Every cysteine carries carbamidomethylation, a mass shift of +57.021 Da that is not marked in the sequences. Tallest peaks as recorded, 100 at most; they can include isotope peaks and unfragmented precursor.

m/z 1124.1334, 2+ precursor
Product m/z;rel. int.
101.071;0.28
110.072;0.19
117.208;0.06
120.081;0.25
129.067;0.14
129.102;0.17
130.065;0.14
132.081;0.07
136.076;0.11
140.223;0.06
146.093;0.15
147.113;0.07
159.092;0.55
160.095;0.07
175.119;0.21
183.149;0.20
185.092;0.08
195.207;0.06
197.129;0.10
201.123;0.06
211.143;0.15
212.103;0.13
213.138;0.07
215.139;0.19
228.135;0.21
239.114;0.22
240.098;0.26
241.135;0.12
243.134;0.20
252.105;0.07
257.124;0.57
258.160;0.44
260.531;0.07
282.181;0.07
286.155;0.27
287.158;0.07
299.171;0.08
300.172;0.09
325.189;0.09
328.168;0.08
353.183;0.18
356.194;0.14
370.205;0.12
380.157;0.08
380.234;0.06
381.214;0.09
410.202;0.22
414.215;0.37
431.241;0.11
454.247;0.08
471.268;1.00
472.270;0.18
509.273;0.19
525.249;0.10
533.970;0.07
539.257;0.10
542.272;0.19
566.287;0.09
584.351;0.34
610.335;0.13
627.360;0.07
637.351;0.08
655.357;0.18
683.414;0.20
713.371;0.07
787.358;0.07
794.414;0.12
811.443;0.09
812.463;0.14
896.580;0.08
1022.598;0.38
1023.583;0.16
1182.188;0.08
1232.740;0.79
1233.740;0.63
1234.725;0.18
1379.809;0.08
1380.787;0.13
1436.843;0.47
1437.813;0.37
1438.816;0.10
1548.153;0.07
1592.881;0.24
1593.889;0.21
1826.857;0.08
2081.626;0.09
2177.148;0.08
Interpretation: WVQQLGVGFPLPIEVLPQAR (very strong)
Monoisotopic mass: 2246.2576 Da | Precursor mass error: -2.4 ppm | Explained intensity: 57% | Measured neutral mass: 2246.252 Da
Annotation: 175.12 y1, 471.27 y4, 584.35 y5, 683.41 y6, 812.46 y7, 1022.60 y9, 1232.74 y11, 1379.81 y12, 286.16 b2, 414.22 b3, 542.27 b4, 655.36 b5, 811.44 b7, 525.25 b4-NH3, 637.35 b5-H2O, 794.41 b7-NH3, 258.16 a2, 627.36 a5, 183.15 PL-CO internal, 211.14 PL internal, 215.14 IE-CO internal, 228.14 VQ internal, 243.13 IE internal, 257.12 QQ internal, 299.17 QLG internal, 356.19 VQQ internal, 101.07 Q immonium, 120.08 F immonium, 159.09 W immonium, 160.10 W immonium isotope, 287.16 b2 isotope, 472.27 y4 isotope, 1233.74 y11 isotope

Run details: Protease: trypsin. Spectra were acquired by HCD fragmentation; the instrument was Q Exactive.